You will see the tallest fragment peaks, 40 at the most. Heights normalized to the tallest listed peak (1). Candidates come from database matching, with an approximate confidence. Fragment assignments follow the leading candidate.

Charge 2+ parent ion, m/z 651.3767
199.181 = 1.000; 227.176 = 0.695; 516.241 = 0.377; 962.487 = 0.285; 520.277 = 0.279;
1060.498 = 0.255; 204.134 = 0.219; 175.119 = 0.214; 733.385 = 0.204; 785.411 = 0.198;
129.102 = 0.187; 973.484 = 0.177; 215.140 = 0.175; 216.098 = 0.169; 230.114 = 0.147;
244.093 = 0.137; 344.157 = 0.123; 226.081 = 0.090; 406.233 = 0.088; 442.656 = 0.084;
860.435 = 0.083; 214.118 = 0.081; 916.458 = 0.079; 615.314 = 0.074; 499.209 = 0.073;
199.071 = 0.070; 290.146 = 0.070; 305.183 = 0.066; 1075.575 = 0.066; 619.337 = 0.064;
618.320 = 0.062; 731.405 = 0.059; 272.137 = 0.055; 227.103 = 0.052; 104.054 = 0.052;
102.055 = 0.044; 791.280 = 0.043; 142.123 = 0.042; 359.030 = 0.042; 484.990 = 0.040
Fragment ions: 204.134 = y2 | 305.183 = y3 | 406.233 = y4 | 520.277 = y5 | 619.337 = y6 | 733.385 = y7 | 962.487 = y9 | 1075.575 = y10 | 227.176 = b2 | 129.102 = y1-H2O | 199.181 = a2 | 214.118 = int. NV | 215.140 = int. LT | 216.098 = int. NT | 230.114 = int. TQ | 344.157 = int. TQN
Proposed sequence: LLLTQNVNTTGK 99%
PTMs: none | Chemical formula: C56H100N16O19 | Precursor mass error: +2.9 ppm | Matched intensity: 61% | From protein: Guanylate cyclase domain-containing protein (HMPREF9195_00536, A0AA87NSV4) | Measured neutral mass: 1300.739 Da | Order taken from the database: T4-Q5, G11-K12
Probably co-isolated: NESGMGLVPEDR/2 at m/z 652.30, with 175.119 = y1 | 244.093 = b2 | 290.146 = y2 | 516.241 = y4 | 615.314 = y5 | 785.411 = y7 | 916.458 = y8 | 973.484 = y9

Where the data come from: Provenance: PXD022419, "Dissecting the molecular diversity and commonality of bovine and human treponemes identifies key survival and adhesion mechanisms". Sample details: material: cell pellet. The digestion used trypsin. Note that the instrument was Q Exactive.